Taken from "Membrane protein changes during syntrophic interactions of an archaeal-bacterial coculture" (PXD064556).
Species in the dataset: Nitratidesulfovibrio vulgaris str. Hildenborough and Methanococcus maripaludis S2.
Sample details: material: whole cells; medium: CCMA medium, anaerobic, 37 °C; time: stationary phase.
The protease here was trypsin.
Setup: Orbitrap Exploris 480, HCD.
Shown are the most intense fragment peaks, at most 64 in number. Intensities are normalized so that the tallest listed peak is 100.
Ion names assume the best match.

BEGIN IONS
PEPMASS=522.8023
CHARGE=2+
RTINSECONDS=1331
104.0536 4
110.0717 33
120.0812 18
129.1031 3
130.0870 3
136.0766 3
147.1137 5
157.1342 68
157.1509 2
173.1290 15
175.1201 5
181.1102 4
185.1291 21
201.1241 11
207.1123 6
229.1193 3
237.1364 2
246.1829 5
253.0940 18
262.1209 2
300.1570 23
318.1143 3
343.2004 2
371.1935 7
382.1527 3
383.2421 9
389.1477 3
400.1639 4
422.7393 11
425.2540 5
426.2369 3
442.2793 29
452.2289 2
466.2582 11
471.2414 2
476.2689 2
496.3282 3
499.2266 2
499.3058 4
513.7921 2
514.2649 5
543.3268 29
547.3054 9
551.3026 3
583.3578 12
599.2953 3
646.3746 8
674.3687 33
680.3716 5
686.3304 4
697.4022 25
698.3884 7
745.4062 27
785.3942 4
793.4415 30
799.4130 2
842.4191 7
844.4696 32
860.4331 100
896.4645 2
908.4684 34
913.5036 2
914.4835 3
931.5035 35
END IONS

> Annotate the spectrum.
y1 at 147.1137 | y2 at 246.1829 | y3 at 383.2421 | y4 at 496.3282 | y5 at 583.3578 | y6 at 697.4022 | y7 at 844.4696 | y7++ at 422.7393 | y8 at 931.5035 | y8++ at 466.2582 | b2 at 201.1241 | b7 at 799.4130 | y1-H2O at 129.1031 | y1-NH3 at 130.0870 | y6-NH3 at 680.3716 | y8-NH3 at 914.4835 | a2 at 173.1290 | p-H2O++ at 513.7921 | int NSLH at 452.2289 | immonium H at 110.0717 | immonium F at 120.0812

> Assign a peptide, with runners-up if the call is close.
LSFNSLHVK (high, 90%)
Probably co-isolated: AIDAMTPIGR (2+), giving y1 at 175.1201 | b2 at 185.1291 | b3 at 300.1570 | b4 at 371.1935 | y4 at 442.2793 | y5 at 543.3268 | y6 at 674.3687 | y7 at 745.4062 | y8 at 860.4331